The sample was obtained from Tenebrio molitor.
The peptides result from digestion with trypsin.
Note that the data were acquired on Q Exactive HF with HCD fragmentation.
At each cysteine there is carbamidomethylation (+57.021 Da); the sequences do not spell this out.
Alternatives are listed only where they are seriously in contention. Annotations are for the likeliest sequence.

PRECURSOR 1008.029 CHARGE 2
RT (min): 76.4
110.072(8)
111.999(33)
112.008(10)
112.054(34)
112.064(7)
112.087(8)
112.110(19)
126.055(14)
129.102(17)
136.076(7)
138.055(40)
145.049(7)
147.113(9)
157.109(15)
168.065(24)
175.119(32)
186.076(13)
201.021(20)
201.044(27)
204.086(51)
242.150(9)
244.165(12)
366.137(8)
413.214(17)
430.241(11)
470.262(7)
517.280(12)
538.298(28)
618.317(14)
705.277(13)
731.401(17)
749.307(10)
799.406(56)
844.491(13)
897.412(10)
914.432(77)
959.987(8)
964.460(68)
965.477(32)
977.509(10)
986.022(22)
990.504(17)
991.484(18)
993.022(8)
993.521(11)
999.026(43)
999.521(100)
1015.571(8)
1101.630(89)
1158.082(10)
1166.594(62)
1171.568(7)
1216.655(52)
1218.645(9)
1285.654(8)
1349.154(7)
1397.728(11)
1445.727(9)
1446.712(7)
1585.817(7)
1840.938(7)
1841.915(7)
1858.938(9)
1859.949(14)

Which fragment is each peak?
- y1 +R, 175.119
- y4 +PTG, 430.241
- y5 +S, 517.280
- y6 +T, 618.317
- y7 +I, 731.401
- y8 +L, 844.491
- y11 +GSI, 1101.630
- y12 +D, 1216.655
- y14 +ND, 1445.727
- y18, 1858.938
- b7, 799.406
- b8 +D, 914.432
- b11 +GSI, 1171.568
- b13 +LI, 1397.728
- b15 +TS, 1585.817
- b18 +PTG, 1840.938
- y1-H2O, 157.109
- y4-NH3, 413.214
- y18-NH3, 1841.915
- b8-NH3, 897.412
- prec-H2O²⁺, 999.026
- prec-NH3²⁺, 999.521
- R-NH3 immonium, 112.087
- y18 iso1, 1859.949

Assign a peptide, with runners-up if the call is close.
- RNISVNDDGSILITSPTGR (99%)